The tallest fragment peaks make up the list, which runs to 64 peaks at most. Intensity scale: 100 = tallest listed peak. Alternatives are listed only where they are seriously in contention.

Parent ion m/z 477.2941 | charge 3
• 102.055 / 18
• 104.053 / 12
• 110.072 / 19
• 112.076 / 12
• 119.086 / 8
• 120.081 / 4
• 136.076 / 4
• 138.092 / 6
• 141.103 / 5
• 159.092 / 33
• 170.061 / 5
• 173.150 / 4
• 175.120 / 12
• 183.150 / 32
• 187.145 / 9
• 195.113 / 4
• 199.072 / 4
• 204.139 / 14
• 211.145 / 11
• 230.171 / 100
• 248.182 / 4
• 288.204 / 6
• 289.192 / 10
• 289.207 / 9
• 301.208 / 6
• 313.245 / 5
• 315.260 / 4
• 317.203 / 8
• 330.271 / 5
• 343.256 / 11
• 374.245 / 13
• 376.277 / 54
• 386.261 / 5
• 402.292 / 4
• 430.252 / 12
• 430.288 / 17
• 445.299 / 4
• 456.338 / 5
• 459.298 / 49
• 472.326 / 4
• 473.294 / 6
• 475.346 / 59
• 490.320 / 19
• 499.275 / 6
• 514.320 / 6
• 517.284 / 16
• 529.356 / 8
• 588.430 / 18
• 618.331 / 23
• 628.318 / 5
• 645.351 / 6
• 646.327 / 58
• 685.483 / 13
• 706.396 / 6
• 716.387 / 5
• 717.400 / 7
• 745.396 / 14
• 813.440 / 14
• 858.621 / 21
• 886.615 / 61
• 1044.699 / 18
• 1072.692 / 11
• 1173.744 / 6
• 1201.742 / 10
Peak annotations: 376.277 [y1 +K(tmt)], 475.346 [y2 +V], 588.430 [y3 +I], 685.483 [y4 +P], 301.208 [b1 +(tmt)-A], 430.252 [b2 +E], 517.284 [b3 +S], 646.327 [b4 +E], 745.396 [b5 +V], 499.275 [b3-H2O], 628.318 [b4-H2O], 618.331 [a4], 717.400 [a5], 102.055 [Imm-E], 230.171 [whole tag]
Interpretation: (tmt)-AESEVPIVK(tmt)
Chance of being right: 0.99
Mods: a TMT 6/10/11-plex tag on the N-terminus and a TMT 6/10/11-plex tag on K9
Molecular formula: C59[13C]8H114N12[15N]2O19
Precursor error: +0.8 ppm
Matched intensity: 42%
Bonds covered: 8 of 8
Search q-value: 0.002
Measured neutral mass: 1428.860 Da
Order not fixed by the main ion series: none

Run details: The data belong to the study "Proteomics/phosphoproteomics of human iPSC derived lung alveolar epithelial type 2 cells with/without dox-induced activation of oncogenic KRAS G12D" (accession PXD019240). In terms of species, the sample is from Homo sapiens. Tryptic digestion, TMT 10-plex labelling of eight samples, pooling, basic reversed-phase HPLC into 12 fractions; each fraction analysed directly for proteome and after phosphopeptide enrichment; HCD on Q Exactive HF-X; MaxQuant/Andromeda peak lists. Recorded for this sample: strain: iPSC line with NKX2-1 GFP and SFTPC tdTomato reporters; material: iPSC-derived alveolar epithelial type 2 cells; genotype: doxycycline-inducible KRAS G12D in AAVS1; extract: whole proteome; tmt mix: doxycycline vs vehicle. Digested with trypsin. Data were collected on Q Exactive HF-X. The peak lists were processed by MaxQuant, which moves fragments of known charge to their 1+ m/z.